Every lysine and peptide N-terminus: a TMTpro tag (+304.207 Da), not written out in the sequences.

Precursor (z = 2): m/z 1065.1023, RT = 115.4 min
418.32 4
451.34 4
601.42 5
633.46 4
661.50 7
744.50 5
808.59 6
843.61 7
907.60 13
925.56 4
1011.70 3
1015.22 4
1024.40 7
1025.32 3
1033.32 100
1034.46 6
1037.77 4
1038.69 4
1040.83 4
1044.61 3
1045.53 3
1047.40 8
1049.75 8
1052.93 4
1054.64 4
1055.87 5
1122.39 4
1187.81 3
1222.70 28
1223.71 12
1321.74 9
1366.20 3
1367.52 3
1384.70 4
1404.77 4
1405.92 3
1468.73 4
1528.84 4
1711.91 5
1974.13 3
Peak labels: 601.42 [y5], 1054.64 [y9], 1222.70 [y11], 1321.74 [y12], 1468.73 [y13], 1711.91 [y16], 418.32 [b1], 808.59 [b5], 907.60 [b6], 1528.84 [b12], 633.46 [a4], 1223.71 [y11 M+1]
Plausible peptides:
#1 LSGVM(ox)VPAPIQDLEALR (90%)
Modified residues: oxidation on M5
Precursor mass error: +0.6 ppm
Intensity explained: 31%
Bond coverage: 6 of 16
From protein: Ataxin-10 (ATXN10, Q9UBB4)

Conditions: Taxon: Homo sapiens. Sample conditions: strain: HEK293T; material: cultured cells; extract: AHA-labelled newly synthesized proteins, streptavidin enrichment. enzyme=trypsin. Run on Orbitrap Fusion Lumos, fragmented with CID. Fragments were measured at unit resolution, so match them within 0.5 m/z.